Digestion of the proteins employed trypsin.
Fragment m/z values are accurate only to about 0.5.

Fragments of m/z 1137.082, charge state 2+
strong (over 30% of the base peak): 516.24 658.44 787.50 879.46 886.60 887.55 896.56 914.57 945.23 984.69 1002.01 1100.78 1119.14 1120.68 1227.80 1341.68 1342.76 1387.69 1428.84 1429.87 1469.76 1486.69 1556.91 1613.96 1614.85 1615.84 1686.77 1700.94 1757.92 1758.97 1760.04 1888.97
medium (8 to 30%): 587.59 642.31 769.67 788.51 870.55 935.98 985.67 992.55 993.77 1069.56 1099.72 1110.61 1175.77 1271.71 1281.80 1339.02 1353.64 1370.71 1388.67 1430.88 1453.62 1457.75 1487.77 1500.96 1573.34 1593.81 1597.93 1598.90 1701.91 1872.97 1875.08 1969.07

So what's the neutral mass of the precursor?
2272.149 Da, found by subtracting 1.00728 from the m/z and multiplying the difference by 2.

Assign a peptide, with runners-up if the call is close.
TGLIMGSGGASNQNVVEAADILR
Match confidence: confident

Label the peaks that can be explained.
787.50: y7
1758.97: y18 13C
1757.92: y18
886.60: y8
1888.97: y19
945.23: y19^2
1428.84: y13
1341.68: y12
1342.76: y12 13C
1613.96: y16
1614.85: y16 13C
516.24: y4 or b5
1469.76: b16-17
1486.69: b16
1227.80: y11
887.55: y8 13C
1387.69: b15
1556.91: y15
879.46: y18^2
658.44: y6
1700.94: y17
1686.77: b18
1099.72: y10
788.51: y7 13C
985.67: y9
1487.77: b16 13C
1969.07: b21-17
1370.71: b15-17
992.55: y20-18^2
1271.71: b14-17
1388.67: b15 13C
587.59: y5
1872.97: b20
870.55: y18-18^2
1598.90: b17-17
1701.91: y17 13C
642.31: b7-18
935.98: y19-18^2
1597.93: b17-18

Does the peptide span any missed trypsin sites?
No missed cleavages.

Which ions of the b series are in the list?
b15, b16, b18 and b20.